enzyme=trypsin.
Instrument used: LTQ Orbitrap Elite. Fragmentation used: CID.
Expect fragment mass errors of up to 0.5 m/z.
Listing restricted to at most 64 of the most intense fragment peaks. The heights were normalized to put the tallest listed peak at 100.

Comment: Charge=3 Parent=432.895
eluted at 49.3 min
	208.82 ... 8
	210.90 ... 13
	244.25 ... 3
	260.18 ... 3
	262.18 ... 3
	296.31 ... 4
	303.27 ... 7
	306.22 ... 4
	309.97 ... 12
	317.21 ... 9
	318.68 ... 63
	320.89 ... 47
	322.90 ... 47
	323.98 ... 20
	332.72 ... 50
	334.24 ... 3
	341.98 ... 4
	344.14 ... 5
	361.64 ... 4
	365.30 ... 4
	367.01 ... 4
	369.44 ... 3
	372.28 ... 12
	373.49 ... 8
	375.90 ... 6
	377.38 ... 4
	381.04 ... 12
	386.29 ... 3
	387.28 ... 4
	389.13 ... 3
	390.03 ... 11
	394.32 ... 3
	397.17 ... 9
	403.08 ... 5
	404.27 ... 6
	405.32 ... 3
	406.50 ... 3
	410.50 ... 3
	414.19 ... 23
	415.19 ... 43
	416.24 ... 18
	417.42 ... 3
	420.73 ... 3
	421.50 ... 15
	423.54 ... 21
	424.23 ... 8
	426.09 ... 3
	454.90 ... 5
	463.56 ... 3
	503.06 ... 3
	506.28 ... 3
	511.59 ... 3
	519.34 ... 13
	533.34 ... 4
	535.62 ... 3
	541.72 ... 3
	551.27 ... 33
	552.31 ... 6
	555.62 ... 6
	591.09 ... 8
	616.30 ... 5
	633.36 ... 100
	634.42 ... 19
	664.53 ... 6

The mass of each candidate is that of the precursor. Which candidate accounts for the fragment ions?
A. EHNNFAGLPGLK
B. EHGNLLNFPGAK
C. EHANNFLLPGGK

B
The counts of b and y ions that match are 5 for A, 13 for B and 2 for C.

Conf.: good, 95%
Ion assignments: y6++ at 317.21, b6++ at 332.72, y4 at 372.28, b7++ or y11+++ at 390.03, y5 at 519.34, b5 at 551.27, b5 13C at 552.31, y6 at 633.36, y6 13C at 634.42